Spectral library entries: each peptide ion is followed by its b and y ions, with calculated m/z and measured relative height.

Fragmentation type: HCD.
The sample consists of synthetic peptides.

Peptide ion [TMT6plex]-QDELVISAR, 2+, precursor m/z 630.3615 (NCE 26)
473.256   999 b2+
787.467   859 y7+
175.119   789 y1+
814.451   739 b5+
927.535   500 b6+
602.298   420 b3+
358.229   380 b1+
658.425   380 y6+
902.494   380 y8+
715.382   360 b4+
1014.567   220 b7+
1085.604   190 b8+
333.188   140 y3+
446.272   120 y4+
545.341   100 y5+
246.156   80 y2+

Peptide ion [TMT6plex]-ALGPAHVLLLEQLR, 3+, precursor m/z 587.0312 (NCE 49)
471.313   999 b3+
639.403   980 b5+
301.207   434 b1+
414.291   358 b2+
175.119   245 y1+
884.556   207 y7+
388.734   189 b6++
568.366   189 b4+
416.262   113 y3+
771.472   113 y6+
658.388   94 y5+
983.625   75 y8+
545.304   57 y4+
288.203   38 y2+
438.269   38 b7++
776.462   19 b6+

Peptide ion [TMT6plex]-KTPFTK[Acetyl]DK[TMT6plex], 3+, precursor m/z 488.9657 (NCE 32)
491.303   999 y2+
376.276   500 y1+
545.311   70 b7++
459.313   50 b2+
554.316   30 y7++
661.408   30 y3+
703.434   20 b4+
331.208   10 y3++
402.744   10 b5++
487.797   10 b6++
503.792   10 y6++
762.456   10 y4+

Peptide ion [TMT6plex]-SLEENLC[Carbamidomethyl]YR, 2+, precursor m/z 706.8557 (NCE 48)
317.202   999 b1+
559.329   989 b3+
175.119   949 y1+
688.371   839 b4+
430.286   629 b2+
802.414   569 b5+
338.182   290 y2+
725.340   170 y5+
498.213   150 y3+
611.297   120 y4+
854.383   70 y6+
915.498   40 b6+
983.425   30 y7+
1096.509   20 y8+

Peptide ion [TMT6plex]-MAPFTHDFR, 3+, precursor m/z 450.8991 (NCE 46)
432.248   999 b2+
361.211   749 b1+
322.187   679 y2+
175.119   280 y1+
437.214   90 y3+
287.640   50 y4++
529.301   40 b3+
574.273   40 y4+
675.321   30 y5+
676.369   30 b4+

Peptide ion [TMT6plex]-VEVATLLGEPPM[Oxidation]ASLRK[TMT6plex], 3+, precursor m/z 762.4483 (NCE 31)
572.839   999 y8++
1141.667   749 b9+
842.518   250 b6+
955.603   230 b7+
729.434   190 b5+
1144.671   160 y8+
458.281   130 b2+
557.350   120 b3+
1012.624   120 b8+
329.239   110 b1+
665.871   110 y10++
722.413   110 y11++
864.998   110 y14++
628.387   100 b4+
914.532   100 y15++
829.479   80 y13++
979.053   80 y16++
778.955   70 y12++
1330.735   70 y10+
376.276   60 y1+
1047.618   40 y7+
402.269   30 y5++

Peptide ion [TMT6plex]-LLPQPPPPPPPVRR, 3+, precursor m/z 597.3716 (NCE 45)
456.338   999 b2+
681.450   619 b4+
343.254   360 b1+
175.119   220 y1+
818.500   100 y7+
721.447   90 y6+
361.227   80 y6++
915.552   80 y8+
624.394   70 y5+
312.701   60 y5++
409.753   60 y7++
553.391   50 b3+
458.280   40 y8++
527.341   30 y4+
1012.605   30 y9+
264.174   20 y4++
331.220   10 y2+

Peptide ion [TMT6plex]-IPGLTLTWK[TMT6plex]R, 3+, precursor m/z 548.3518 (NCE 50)
343.254   999 b1+
497.328   609 b3+
175.119   589 y1+
610.413   240 b4+
711.460   110 b5+
650.901   100 y9++
819.504   80 y4+
440.307   50 b2+
718.456   50 y3+
932.588   50 y5+
1033.636   50 y6+
1203.741   50 y8+
532.377   40 y2+
602.374   40 y8++
1300.794   30 y9+
359.732   20 y3++
517.321   20 y6++
824.544   20 b6+
266.692   10 y2++
466.798   10 y5++
573.863   10 y7++

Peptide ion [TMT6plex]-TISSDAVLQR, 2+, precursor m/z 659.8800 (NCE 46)
175.119   999 y1+
733.393   919 b5+
586.367   380 y5+
804.430   350 b6+
331.218   330 b1+
531.334   280 b3+
444.302   150 b2+
303.178   90 y2+
903.498   80 b7+
618.366   60 b4+
788.426   40 y7+
988.542   40 y9+
515.330   30 y4+
701.394   30 y6+

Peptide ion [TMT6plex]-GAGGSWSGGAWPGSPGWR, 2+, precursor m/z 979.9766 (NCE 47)
175.119   999 y1+
287.192   979 b1+
559.304   649 b5+
358.229   629 b2+
472.272   519 b4+
515.273   500 y4+
415.250   450 b3+
946.458   380 b9+
756.379   250 y7+
745.383   170 b6+
832.415   170 b7+
889.437   150 b8+
1017.495   130 b10+
361.198   110 y2+
602.305   90 y5+
659.326   70 y6+
418.220   50 y3+
942.458   40 y8+
1127.538   30 y11+

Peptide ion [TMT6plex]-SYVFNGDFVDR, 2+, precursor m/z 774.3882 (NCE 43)
175.119   999 y1+
480.266   529 b2+
536.283   500 y4+
317.202   490 b1+
579.334   460 b3+
1012.494   210 b7+
726.402   150 b4+
290.146   80 y2+
840.445   60 b5+
969.442   50 y8+
389.214   40 y3+
708.331   40 y6+
822.374   40 y7+
897.467   30 b6+
1068.511   30 y9+
651.310   20 y5+
1159.562   20 b8+
1231.574   20 y10+

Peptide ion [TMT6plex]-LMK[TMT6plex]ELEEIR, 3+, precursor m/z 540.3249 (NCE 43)
288.203   999 y2+
175.119   679 y1+
601.865   490 b6++
480.801   400 b4++
666.386   320 b7++
537.343   240 b5++
343.254   200 b1+
417.246   130 y3+
416.280   110 b3++
638.860   110 y8++
474.295   100 b2+
659.372   100 y5+
788.415   60 y6+
546.288   40 y4+
573.340   30 y7++

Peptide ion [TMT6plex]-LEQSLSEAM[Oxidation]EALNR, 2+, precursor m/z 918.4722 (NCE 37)
472.297   999 b2+
343.254   869 b1+
473.283   869 y4+
175.119   689 y1+
800.472   609 b5+
687.387   599 b4+
600.355   539 b3+
1016.546   539 b7+
1087.583   450 b8+
887.504   410 b6+
602.326   220 y5+
402.246   140 y3+
289.162   130 y2+
820.398   50 y7+
1036.473   40 y9+
1364.647   40 y12+
1493.690   40 y13+
1234.619   30 b9+
1236.589   30 y11+
1363.661   30 b10+
1661.825   30 b13+
949.441   20 y8+
1434.698   20 b11+
749.361   10 y6+

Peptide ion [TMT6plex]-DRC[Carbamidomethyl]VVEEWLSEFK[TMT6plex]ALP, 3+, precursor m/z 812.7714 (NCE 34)
559.279   999 b7++
652.319   804 b8++
708.861   609 b9++
1117.551   305 b7+
494.758   280 b6++
752.377   256 b10++
116.071   244 y1+
1020.593   219 y7+
816.898   183 b11++
345.197   158 b1+
1069.061   146 b13++
1104.580   146 b14++
804.518   110 y5+
1303.630   98 b8+
657.450   85 y4+
380.702   73 b4++
430.237   73 b5++
1161.122   73 b15++
331.168   61 b3++
890.432   61 b12++
988.508   61 b6+
1133.677   61 y8+
859.466   49 b5+
933.561   49 y6+
229.155   37 y2+
251.153   37 b2++
1046.559   37 y15++
501.298   24 b2+
1416.714   24 b9+